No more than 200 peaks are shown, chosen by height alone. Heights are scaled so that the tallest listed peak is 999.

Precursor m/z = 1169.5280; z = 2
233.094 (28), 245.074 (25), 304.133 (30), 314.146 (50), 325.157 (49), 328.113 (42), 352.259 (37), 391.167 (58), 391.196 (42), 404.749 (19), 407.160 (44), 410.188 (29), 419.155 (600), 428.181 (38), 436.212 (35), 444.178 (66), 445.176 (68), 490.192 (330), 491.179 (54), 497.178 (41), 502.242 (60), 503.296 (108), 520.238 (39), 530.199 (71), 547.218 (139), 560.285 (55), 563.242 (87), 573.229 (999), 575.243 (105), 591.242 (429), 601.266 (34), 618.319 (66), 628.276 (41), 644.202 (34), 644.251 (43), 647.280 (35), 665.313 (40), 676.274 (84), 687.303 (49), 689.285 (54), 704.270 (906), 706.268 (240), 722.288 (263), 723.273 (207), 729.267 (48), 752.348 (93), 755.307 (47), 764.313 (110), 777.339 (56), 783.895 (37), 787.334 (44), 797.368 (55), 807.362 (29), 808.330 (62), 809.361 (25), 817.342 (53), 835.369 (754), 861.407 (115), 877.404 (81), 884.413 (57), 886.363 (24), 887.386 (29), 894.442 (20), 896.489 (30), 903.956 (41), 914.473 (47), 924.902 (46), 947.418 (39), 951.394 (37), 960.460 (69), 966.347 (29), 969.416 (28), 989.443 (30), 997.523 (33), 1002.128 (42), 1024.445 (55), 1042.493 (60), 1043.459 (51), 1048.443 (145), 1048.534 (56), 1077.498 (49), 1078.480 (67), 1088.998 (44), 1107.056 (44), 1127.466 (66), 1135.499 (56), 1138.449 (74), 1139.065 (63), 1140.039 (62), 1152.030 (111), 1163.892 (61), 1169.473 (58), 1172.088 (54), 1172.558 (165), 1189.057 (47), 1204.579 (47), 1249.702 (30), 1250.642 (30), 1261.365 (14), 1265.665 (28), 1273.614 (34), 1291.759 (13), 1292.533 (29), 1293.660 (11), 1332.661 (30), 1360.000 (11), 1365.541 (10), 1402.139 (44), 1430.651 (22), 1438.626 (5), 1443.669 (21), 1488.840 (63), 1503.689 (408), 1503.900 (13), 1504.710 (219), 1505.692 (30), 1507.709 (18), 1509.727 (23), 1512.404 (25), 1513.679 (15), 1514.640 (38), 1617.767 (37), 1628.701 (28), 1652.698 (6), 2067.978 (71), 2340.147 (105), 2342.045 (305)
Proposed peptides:
  [Delta:H(2)C(2)]-NDYATMLPDSTEIDQDTINR	40%
Measured neutral mass: 2337.041 Da
Marked peaks:
503.296 → y4
618.319 → y5
861.407 → y7
1204.579 → y10
1503.689 → y13
752.348 → y13 2+
960.460 → y17 2+
419.155 → b3
490.192 → b4
591.242 → b5
722.288 → b6
835.369 → b7
1273.614 → y11-H2O
573.229 → b5-H2O
704.270 → b6-H2O
817.342 → b7-H2O
391.167 → a3
563.242 → a5
233.094 → int(TM)
304.133 → int(ATM)

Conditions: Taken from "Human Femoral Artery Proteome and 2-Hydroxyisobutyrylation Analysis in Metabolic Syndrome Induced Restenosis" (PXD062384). The material is from Homo sapiens. Proteins were cut into peptides with trypsin. For these measurements the instrument was timsTOF Pro. Where isotope peaks gave a fragment's charge, it was converted to its singly charged m/z.